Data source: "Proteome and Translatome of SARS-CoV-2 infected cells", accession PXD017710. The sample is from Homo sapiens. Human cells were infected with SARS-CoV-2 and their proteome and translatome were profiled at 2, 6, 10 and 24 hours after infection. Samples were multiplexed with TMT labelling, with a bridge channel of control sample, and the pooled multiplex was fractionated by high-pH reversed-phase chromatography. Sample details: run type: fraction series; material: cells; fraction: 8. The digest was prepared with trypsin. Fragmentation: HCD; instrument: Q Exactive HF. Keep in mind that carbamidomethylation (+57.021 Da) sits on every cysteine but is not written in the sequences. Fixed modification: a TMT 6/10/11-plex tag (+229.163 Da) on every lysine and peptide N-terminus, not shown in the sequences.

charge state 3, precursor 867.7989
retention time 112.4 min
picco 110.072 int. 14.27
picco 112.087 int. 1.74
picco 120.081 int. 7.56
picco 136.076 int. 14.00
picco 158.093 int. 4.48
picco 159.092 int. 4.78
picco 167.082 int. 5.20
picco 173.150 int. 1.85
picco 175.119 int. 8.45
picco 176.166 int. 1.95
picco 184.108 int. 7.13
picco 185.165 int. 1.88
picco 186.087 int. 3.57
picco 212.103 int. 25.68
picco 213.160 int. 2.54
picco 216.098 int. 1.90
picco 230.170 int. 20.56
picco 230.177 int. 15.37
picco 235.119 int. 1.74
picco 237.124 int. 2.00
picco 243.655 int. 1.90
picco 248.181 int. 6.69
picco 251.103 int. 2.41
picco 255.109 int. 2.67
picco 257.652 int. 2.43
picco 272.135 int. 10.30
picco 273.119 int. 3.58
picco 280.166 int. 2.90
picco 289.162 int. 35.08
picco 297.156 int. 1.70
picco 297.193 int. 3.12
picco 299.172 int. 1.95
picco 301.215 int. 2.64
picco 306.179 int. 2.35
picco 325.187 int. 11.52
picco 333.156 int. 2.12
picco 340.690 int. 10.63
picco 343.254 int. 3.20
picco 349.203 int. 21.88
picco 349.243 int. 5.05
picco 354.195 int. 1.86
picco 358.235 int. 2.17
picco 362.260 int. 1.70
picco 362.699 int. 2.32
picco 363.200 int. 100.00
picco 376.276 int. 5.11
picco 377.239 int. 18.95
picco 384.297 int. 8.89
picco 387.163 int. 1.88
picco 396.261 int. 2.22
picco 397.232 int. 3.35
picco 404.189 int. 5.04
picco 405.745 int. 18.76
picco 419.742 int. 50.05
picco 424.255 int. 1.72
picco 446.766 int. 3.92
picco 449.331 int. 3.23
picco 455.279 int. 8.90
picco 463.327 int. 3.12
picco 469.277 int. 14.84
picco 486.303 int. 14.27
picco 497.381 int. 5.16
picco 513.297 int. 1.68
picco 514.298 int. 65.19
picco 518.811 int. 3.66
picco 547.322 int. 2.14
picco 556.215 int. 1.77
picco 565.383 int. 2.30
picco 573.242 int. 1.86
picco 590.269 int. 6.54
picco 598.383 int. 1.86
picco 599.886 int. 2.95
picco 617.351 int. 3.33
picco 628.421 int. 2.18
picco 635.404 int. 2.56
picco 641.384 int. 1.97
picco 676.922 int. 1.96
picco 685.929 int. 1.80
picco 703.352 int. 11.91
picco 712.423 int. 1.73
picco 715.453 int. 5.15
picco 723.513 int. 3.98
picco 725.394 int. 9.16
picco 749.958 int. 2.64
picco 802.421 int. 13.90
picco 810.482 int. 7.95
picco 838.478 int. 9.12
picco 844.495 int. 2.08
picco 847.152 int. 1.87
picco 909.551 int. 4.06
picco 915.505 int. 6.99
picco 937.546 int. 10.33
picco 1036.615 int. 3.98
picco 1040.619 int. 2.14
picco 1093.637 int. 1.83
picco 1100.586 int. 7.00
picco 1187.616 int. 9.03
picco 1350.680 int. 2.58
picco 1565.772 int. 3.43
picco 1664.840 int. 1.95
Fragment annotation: 175.119 y1+ | 289.162 y2+ | 404.189 y3+ | 590.269 y4+ | 703.352 y5+ | 802.421 y6+ | 915.505 y7+ | 1100.586 y9+ | 1187.616 y10+ | 1350.680 y11+ | 1565.772 y14+ | 1664.840 y15+ | 377.239 b1+ | 514.298 b2+ | 257.652 b2++ | 306.179 b3++ | 725.394 b4+ | 363.200 b4++ | 838.478 b5+ | 419.742 b5++ | 937.546 b6+ | 469.277 b6++ | 1036.615 b7+ | 518.811 b7++ | 1093.637 b8+ | 547.322 b8++ | 158.093 y1-NH3+ | 272.135 y2-NH3+ | 387.163 y3-NH3+ | 573.242 y4-NH3+ | 354.195 b4-H2O++ | 617.351 b10-H2O++ | 349.243 a1+ | 486.303 a2+ | 810.482 a5+ | 909.551 a6+ | 184.108 int. PN-CO | 185.165 int. LV-CO | 186.087 int. GQ | 212.103 int. PN | 213.160 int. LV | 216.098 int. GGT | 235.119 int. HP | 251.103 int. YS | 255.109 int. SGQ-H2O | 273.119 int. SGQ | 299.172 int. GQI | 325.187 int. PNL | 424.255 int. PNLV | 110.072 immonium H | 112.087 immonium R-NH3 | 120.081 immonium F | 136.076 immonium Y | 159.092 immonium W | 230.170 tag ion
Interpretation: FHPNLVVGGTYSGQIVLWDNR, 0.99
Elemental formula: C117[13C]4H182N31[15N]O32 | Monoisotopic mass: 2600.3702 Da | Precursor error: +1.8 ppm | Measured neutral mass: 2600.375 Da | Order not fixed by the main ion series: G9-T10, G13-Q14